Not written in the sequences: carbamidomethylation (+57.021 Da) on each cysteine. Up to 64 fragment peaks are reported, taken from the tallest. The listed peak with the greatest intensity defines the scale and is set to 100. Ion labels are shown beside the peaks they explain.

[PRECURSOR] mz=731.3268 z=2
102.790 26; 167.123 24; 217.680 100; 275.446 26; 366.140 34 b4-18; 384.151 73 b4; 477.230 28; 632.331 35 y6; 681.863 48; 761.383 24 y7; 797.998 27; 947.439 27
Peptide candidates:
- [Gln->pyro-Glu]-QNTGMWESNANVK (probable)
Mods: cyclisation to pyroglutamate on the N-terminus
Monoisotopic mass: 1460.6354 Da
Share of listed intensity explained: 35%
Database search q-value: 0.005
Taxon: Homo sapiens

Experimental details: The sample derives from Homo sapiens. Sample details: material: wound fluid; clinical group: fingertip amputation wound; treatment: silicone finger cap. Enzyme used for proteolysis: trypsin. The measurements were made on Q Exactive HF.